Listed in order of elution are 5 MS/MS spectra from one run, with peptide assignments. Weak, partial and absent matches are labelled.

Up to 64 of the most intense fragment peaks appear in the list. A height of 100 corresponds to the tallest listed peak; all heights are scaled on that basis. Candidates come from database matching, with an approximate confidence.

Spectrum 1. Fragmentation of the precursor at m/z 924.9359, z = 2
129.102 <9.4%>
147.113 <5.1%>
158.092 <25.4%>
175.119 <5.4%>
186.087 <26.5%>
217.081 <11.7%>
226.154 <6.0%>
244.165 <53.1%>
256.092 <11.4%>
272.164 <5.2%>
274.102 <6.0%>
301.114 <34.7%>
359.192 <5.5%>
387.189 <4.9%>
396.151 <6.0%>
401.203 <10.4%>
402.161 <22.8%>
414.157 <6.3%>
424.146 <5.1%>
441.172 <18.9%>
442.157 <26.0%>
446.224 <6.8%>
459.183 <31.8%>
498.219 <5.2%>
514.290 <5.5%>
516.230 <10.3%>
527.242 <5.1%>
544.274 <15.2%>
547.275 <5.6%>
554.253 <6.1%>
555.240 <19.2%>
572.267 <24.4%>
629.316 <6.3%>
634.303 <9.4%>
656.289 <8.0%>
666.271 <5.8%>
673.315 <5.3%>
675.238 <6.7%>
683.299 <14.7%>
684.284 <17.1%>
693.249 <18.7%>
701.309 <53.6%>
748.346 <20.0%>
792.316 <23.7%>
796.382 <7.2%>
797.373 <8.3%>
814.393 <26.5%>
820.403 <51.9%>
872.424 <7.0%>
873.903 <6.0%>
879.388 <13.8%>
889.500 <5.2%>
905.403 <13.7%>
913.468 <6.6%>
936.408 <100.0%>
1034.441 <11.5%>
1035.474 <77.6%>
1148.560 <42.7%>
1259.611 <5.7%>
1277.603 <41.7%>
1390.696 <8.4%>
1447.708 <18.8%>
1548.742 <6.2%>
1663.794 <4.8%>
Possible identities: no reliable match
Observed mass: 1847.857 Da

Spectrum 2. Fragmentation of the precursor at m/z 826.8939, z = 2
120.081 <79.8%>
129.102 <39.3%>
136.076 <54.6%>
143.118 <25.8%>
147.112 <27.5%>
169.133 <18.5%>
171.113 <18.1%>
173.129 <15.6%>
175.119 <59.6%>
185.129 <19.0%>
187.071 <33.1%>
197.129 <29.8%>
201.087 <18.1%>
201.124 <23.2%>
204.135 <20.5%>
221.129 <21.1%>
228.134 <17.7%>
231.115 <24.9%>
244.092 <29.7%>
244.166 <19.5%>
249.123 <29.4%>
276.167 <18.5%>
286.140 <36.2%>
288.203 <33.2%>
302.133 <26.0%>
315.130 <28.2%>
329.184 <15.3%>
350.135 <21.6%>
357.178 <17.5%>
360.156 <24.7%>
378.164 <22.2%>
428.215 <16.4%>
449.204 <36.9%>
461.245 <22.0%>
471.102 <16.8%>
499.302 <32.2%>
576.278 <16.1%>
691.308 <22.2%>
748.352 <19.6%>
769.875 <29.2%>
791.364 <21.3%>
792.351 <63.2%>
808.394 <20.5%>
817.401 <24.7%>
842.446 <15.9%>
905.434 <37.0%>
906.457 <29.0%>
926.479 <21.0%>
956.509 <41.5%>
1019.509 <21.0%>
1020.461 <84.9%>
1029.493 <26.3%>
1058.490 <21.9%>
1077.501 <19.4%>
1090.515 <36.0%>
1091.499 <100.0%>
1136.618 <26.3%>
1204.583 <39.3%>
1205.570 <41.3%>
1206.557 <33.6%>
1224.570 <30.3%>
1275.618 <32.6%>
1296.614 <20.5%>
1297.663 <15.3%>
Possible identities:
1. FTEALADITN[+0.9840]DANTR [almost certain, 98%]
Matched intensity: 45%
Observed mass: 1651.773 Da
Order not fixed by the main ion series: F1-T2, A12-N13
Matched peaks:
120.081 <79.8%> "imm. F"
129.102 <39.3%> "n/a"
136.076 <54.6%> "n/a"
143.118 <25.8%> "n/a"
147.112 <27.5%> "n/a"
169.133 <18.5%> "n/a"
171.113 <18.1%> "n/a"
173.129 <15.6%> "n/a"
175.119 <59.6%> "y1"
185.129 <19.0%> "AL internal"
187.071 <33.1%> "AD internal"
197.129 <29.8%> "n/a"
201.087 <18.1%> "EA internal"
201.124 <23.2%> "n/a"
204.135 <20.5%> "n/a"
221.129 <21.1%> "a2"
228.134 <17.7%> "n/a"
231.115 <24.9%> "b2-H2O"
244.092 <29.7%> "n/a"
244.166 <19.5%> "n/a"
249.123 <29.4%> "b2"
276.167 <18.5%> "y2"
286.140 <36.2%> "n/a"
288.203 <33.2%> "n/a"
302.133 <26.0%> "TEA internal"
315.130 <28.2%> "n/a"
329.184 <15.3%> "n/a"
350.135 <21.6%> "n/a"
357.178 <17.5%> "n/a"
360.156 <24.7%> "b3-H2O"
378.164 <22.2%> "b3"
428.215 <16.4%> "n/a"
449.204 <36.9%> "b4"
461.245 <22.0%> "y4"
471.102 <16.8%> "n/a"
499.302 <32.2%> "n/a"
576.278 <16.1%> "y5"
691.308 <22.2%> "y6"
748.352 <19.6%> "b7"
769.875 <29.2%> "n/a"
791.364 <21.3%> "n/a"
792.351 <63.2%> "y7"
808.394 <20.5%> "n/a"
817.401 <24.7%> "n/a"
842.446 <15.9%> "n/a"
905.434 <37.0%> "y8"
906.457 <29.0%> "n/a"
926.479 <21.0%> "n/a"
956.509 <41.5%> "n/a"
1019.509 <21.0%> "n/a"
1020.461 <84.9%> "y9"
1029.493 <26.3%> "n/a"
1058.490 <21.9%> "n/a"
1077.501 <19.4%> "n/a"
1090.515 <36.0%> "n/a"
1091.499 <100.0%> "y10"
1136.618 <26.3%> "n/a"
1204.583 <39.3%> "y11"
1205.570 <41.3%> "n/a"
1206.557 <33.6%> "n/a"
1224.570 <30.3%> "n/a"
1275.618 <32.6%> "y12"
1296.614 <20.5%> "n/a"
1297.663 <15.3%> "n/a"

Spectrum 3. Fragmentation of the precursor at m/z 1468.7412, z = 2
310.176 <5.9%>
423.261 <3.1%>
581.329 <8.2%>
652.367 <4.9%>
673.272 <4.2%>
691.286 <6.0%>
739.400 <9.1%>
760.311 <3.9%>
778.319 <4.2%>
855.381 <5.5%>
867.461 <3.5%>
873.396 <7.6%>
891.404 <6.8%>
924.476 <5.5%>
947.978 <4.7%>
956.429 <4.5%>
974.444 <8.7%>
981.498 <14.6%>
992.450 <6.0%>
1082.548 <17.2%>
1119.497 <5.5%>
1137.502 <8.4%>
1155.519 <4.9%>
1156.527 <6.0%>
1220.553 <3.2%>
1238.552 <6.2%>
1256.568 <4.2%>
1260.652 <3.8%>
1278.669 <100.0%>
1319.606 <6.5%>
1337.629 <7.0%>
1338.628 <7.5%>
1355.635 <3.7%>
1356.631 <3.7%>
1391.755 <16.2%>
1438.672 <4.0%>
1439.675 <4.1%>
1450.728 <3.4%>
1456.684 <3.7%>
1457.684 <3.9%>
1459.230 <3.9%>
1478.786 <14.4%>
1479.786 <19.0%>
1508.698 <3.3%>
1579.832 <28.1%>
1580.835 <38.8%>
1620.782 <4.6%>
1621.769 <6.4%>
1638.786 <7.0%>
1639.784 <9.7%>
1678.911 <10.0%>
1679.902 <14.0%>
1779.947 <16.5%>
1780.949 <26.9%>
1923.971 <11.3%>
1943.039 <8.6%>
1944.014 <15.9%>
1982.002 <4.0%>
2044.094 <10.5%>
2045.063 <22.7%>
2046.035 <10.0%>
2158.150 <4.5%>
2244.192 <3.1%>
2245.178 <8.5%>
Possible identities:
1. STGETSQSLTYTVTSLPVTGGGASAGTIYK with an M+2 precursor [almost certain, 99%]
Matched intensity: 80%
Observed mass: 2935.468 Da (M+2 peak)
Order not fixed by the main ion series: S1-Q7, P17-V18, G22-A23, G26-T27, Y29-K30
Matched peaks:
310.176 <5.9%> "y2"
423.261 <3.1%> "y3"
581.329 <8.2%> "y5"
652.367 <4.9%> "y6"
673.272 <4.2%> "b7-H2O"
691.286 <6.0%> "b7"
739.400 <9.1%> "y7"
760.311 <3.9%> "b8-H2O"
778.319 <4.2%> "b8"
855.381 <5.5%> "n/a"
867.461 <3.5%> "y9"
873.396 <7.6%> "b9-H2O"
891.404 <6.8%> "b9"
924.476 <5.5%> "y10"
947.978 <4.7%> "n/a"
956.429 <4.5%> "n/a"
974.444 <8.7%> "b10-H2O"
981.498 <14.6%> "y11"
992.450 <6.0%> "b10"
1082.548 <17.2%> "y12"
1119.497 <5.5%> "n/a"
1137.502 <8.4%> "b11-H2O"
1155.519 <4.9%> "b11"
1156.527 <6.0%> "b11 isotope"
1220.553 <3.2%> "n/a"
1238.552 <6.2%> "b12-H2O"
1256.568 <4.2%> "b12"
1260.652 <3.8%> "y14-H2O"
1278.669 <100.0%> "y14"
1319.606 <6.5%> "n/a"
1337.629 <7.0%> "b13-H2O"
1338.628 <7.5%> "b13-H2O isotope"
1355.635 <3.7%> "b13"
1356.631 <3.7%> "b13 isotope"
1391.755 <16.2%> "y15"
1438.672 <4.0%> "b14-H2O"
1439.675 <4.1%> "b14-H2O isotope"
1450.728 <3.4%> "n/a"
1456.684 <3.7%> "b14"
1457.684 <3.9%> "b14 isotope"
1459.230 <3.9%> "precursor-NH3++"
1478.786 <14.4%> "y16"
1479.786 <19.0%> "y16 isotope"
1508.698 <3.3%> "n/a"
1579.832 <28.1%> "y17"
1580.835 <38.8%> "y17 isotope"
1620.782 <4.6%> "n/a"
1621.769 <6.4%> "n/a"
1638.786 <7.0%> "b16-H2O"
1639.784 <9.7%> "b16-NH3"
1678.911 <10.0%> "y18"
1679.902 <14.0%> "y18 isotope"
1779.947 <16.5%> "y19"
1780.949 <26.9%> "y19 isotope"
1923.971 <11.3%> "n/a"
1943.039 <8.6%> "y20"
1944.014 <15.9%> "n/a"
1982.002 <4.0%> "n/a"
2044.094 <10.5%> "n/a"
2045.063 <22.7%> "n/a"
2046.035 <10.0%> "n/a"
2158.150 <4.5%> "n/a"
2244.192 <3.1%> "y23"
2245.178 <8.5%> "y23 isotope"

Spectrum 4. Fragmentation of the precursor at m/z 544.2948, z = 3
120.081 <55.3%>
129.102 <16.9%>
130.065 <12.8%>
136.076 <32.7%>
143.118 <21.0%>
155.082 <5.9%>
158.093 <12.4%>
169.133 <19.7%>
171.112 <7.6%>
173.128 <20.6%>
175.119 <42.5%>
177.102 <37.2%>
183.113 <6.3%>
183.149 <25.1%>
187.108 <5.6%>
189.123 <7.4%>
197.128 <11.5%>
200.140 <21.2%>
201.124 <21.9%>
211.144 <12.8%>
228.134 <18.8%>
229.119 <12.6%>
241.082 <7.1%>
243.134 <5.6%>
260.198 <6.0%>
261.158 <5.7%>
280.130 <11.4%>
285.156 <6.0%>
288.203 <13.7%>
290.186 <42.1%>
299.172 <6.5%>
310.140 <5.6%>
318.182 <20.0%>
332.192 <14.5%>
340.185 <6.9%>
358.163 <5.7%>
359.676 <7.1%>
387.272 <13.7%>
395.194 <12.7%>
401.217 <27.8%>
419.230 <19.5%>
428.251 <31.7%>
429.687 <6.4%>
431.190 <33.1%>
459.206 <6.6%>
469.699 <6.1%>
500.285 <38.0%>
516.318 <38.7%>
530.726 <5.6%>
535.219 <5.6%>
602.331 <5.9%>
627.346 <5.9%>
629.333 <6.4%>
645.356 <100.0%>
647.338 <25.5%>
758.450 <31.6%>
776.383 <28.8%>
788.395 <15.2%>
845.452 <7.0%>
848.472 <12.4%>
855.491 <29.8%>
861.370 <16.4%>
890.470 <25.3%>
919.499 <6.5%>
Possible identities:
1. [+57.0215]-FLTVEEPLEEVLR [more likely than not, 70%]
2. none of these [less likely, 30%]
Observed mass: 1629.863 Da
Matched peaks:
120.081 <55.3%> "imm. F"
129.102 <16.9%> "n/a"
130.065 <12.8%> "n/a"
136.076 <32.7%> "n/a"
143.118 <21.0%> "n/a"
155.082 <5.9%> "n/a"
158.093 <12.4%> "y1-NH3"
169.133 <19.7%> "n/a"
171.112 <7.6%> "n/a"
173.128 <20.6%> "TV-CO internal"
175.119 <42.5%> "y1"
177.102 <37.2%> "a1"
183.113 <6.3%> "TV-H2O internal"
183.149 <25.1%> "PL-CO internal"
187.108 <5.6%> "n/a"
189.123 <7.4%> "n/a"
197.128 <11.5%> "n/a"
200.140 <21.2%> "n/a"
201.124 <21.9%> "TV internal"
211.144 <12.8%> "PL internal"
228.134 <18.8%> "n/a"
229.119 <12.6%> "VE internal"
241.082 <7.1%> "n/a"
243.134 <5.6%> "LE internal"
260.198 <6.0%> "n/a"
261.158 <5.7%> "n/a"
280.130 <11.4%> "n/a"
285.156 <6.0%> "n/a"
288.203 <13.7%> "y2"
290.186 <42.1%> "a2"
299.172 <6.5%> "n/a"
310.140 <5.6%> "n/a"
318.182 <20.0%> "b2"
332.192 <14.5%> "n/a"
340.185 <6.9%> "EPL internal"
358.163 <5.7%> "VEE internal"
359.676 <7.1%> "n/a"
387.272 <13.7%> "y3"
395.194 <12.7%> "n/a"
401.217 <27.8%> "b3-H2O"
419.230 <19.5%> "b3"
428.251 <31.7%> "y7++"
429.687 <6.4%> "n/a"
431.190 <33.1%> "n/a"
459.206 <6.6%> "TVEE internal"
469.699 <6.1%> "n/a"
500.285 <38.0%> "b4-H2O"
516.318 <38.7%> "y4"
530.726 <5.6%> "n/a"
535.219 <5.6%> "n/a"
602.331 <5.9%> "n/a"
627.346 <5.9%> "y5-H2O"
629.333 <6.4%> "b5-H2O"
645.356 <100.0%> "y5"
647.338 <25.5%> "b5"
758.450 <31.6%> "n/a"
776.383 <28.8%> "b6"
788.395 <15.2%> "n/a"
845.452 <7.0%> "n/a"
848.472 <12.4%> "n/a"
855.491 <29.8%> "y7"
861.370 <16.4%> "n/a"
890.470 <25.3%> "n/a"
919.499 <6.5%> "n/a"

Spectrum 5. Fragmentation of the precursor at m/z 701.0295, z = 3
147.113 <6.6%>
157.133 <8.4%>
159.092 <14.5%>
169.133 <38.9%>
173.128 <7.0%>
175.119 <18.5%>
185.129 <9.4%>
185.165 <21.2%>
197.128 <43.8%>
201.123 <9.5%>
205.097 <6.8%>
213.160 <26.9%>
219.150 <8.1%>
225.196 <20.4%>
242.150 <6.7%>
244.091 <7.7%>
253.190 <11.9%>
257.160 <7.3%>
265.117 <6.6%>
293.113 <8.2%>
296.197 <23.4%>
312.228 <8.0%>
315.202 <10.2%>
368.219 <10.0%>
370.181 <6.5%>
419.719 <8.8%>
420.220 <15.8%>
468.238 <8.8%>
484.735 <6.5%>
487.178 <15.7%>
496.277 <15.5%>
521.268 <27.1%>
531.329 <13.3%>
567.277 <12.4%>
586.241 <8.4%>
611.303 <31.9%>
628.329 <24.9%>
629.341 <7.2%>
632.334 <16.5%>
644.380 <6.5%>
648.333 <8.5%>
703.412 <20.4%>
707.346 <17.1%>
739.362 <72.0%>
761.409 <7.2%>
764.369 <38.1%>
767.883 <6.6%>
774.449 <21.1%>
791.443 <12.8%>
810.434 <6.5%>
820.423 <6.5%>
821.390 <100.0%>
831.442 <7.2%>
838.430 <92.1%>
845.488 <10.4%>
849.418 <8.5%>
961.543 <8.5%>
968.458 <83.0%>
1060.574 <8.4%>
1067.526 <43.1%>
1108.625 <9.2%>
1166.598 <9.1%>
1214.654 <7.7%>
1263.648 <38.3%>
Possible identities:
1. [+26.0157]-LIDQDQVPVVFGGWTSASR [highly likely, 85%]
2. none of these [less likely, 15%]
Matched intensity: 69%
Observed mass: 2100.067 Da
Order not fixed by the main ion series: L1-I2, S16-S18
Matched peaks:
147.113 <6.6%> "n/a"
157.133 <8.4%> "n/a"
159.092 <14.5%> "imm. W"
169.133 <38.9%> "VP-CO internal"
173.128 <7.0%> "n/a"
175.119 <18.5%> "y1"
185.129 <9.4%> "n/a"
185.165 <21.2%> "n/a"
197.128 <43.8%> "VP internal"
201.123 <9.5%> "n/a"
205.097 <6.8%> "FG internal"
213.160 <26.9%> "n/a"
219.150 <8.1%> "n/a"
225.196 <20.4%> "a2"
242.150 <6.7%> "n/a"
244.091 <7.7%> "DQ internal"
253.190 <11.9%> "b2"
257.160 <7.3%> "n/a"
265.117 <6.6%> "n/a"
293.113 <8.2%> "n/a"
296.197 <23.4%> "VPV internal"
312.228 <8.0%> "n/a"
315.202 <10.2%> "n/a"
368.219 <10.0%> "b3"
370.181 <6.5%> "n/a"
419.719 <8.8%> "n/a"
420.220 <15.8%> "y4"
468.238 <8.8%> "n/a"
484.735 <6.5%> "y9++"
487.178 <15.7%> "DQDQ internal"
496.277 <15.5%> "b4"
521.268 <27.1%> "y5"
531.329 <13.3%> "n/a"
567.277 <12.4%> "n/a"
586.241 <8.4%> "n/a"
611.303 <31.9%> "b5"
628.329 <24.9%> "n/a"
629.341 <7.2%> "n/a"
632.334 <16.5%> "y12++"
644.380 <6.5%> "n/a"
648.333 <8.5%> "n/a"
703.412 <20.4%> "n/a"
707.346 <17.1%> "y6"
739.362 <72.0%> "b6"
761.409 <7.2%> "n/a"
764.369 <38.1%> "y7"
767.883 <6.6%> "n/a"
774.449 <21.1%> "n/a"
791.443 <12.8%> "n/a"
810.434 <6.5%> "a7"
820.423 <6.5%> "b7-H2O"
821.390 <100.0%> "y8"
831.442 <7.2%> "n/a"
838.430 <92.1%> "b7"
845.488 <10.4%> "n/a"
849.418 <8.5%> "n/a"
961.543 <8.5%> "n/a"
968.458 <83.0%> "y9"
1060.574 <8.4%> "n/a"
1067.526 <43.1%> "y10"
1108.625 <9.2%> "n/a"
1166.598 <9.1%> "y11"
1214.654 <7.7%> "n/a"
1263.648 <38.3%> "y12"

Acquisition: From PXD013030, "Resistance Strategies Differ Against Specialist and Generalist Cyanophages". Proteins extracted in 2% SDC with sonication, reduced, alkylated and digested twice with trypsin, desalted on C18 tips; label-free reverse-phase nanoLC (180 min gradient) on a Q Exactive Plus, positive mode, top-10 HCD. Conditions of this sample: organism: Synechococcus; treatment: cyanophage infection. Digested with trypsin. MS/MS fragmentation: HCD.